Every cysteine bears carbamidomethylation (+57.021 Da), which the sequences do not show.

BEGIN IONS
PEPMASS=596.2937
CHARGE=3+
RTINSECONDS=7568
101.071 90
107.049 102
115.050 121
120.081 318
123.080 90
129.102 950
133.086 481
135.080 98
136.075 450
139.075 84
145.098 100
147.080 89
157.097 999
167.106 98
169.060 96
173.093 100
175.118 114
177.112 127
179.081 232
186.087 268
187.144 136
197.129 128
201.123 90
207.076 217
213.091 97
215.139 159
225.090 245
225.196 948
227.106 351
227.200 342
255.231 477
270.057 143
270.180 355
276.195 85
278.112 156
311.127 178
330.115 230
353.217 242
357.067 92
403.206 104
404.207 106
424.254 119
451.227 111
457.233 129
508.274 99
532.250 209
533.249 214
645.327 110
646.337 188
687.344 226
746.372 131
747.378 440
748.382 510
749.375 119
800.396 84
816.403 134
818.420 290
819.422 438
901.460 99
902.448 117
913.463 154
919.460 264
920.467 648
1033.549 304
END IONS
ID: no confident match

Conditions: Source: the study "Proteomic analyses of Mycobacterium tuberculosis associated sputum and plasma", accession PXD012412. Organisms in this study: Mycobacterium tuberculosis and Homo sapiens. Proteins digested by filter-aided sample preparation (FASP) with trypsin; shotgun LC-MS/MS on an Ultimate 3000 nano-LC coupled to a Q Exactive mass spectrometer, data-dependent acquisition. Sample conditions: extract: FASP tryptic digest. For digestion, trypsin was used. Acquisition: HCD on Q Exactive.